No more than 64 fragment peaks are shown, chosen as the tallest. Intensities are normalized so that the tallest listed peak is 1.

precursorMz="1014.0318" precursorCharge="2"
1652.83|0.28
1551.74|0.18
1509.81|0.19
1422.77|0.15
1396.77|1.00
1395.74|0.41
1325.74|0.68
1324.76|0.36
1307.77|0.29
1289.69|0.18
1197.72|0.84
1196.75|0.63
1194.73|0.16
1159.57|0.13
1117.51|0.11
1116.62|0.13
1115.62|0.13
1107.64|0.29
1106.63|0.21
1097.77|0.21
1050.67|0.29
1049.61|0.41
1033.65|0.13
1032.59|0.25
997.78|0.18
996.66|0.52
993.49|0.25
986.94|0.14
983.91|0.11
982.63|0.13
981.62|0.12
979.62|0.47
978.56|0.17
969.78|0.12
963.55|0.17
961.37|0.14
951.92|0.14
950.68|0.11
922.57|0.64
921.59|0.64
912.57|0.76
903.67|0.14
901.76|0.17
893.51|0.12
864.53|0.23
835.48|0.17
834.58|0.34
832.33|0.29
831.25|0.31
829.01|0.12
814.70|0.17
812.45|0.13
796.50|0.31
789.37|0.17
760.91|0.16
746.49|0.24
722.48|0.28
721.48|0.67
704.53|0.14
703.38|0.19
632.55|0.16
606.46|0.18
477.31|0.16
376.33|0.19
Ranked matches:
1. IEEFLAQFQSLDETK(+229.16) (prob. 0.99)
PTMs: a TMT 6/10/11-plex tag on K15
Formula: C89[13C]4H144N19[15N]O30
Explained intensity: 35%
Backbone bonds with an ion: 10 of 14
Source protein: Origin recognition complex subunit 3 (ORC3, Q9UBD5)
Protein positions: 494-508
Order not fixed by the main ion series: I1-L5
Fragment annotation: 376.33: y1, 477.31: y2, 606.46: y3, 703.38: b6, 721.48: y4, 722.48: y4 M+1, 834.58: y5, 835.48: y5 M+1, 921.59: y6, 978.56: b8, 1032.59: y7-NH3, 1033.65: y7-NH3 M+1, 1049.61: y7, 1050.67: y7 M+1, 1106.63: b9, 1196.75: y8, 1289.69: b11-NH3, 1307.77: y9-NH3, 1324.76: y9, 1395.74: y10

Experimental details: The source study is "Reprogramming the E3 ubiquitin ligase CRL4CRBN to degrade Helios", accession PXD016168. Species of origin: Homo sapiens. Proteins were digested with trypsin. Which instrument and fragmentation? Orbitrap Fusion Lumos and CID. Fragment tolerance: 0.5 m/z.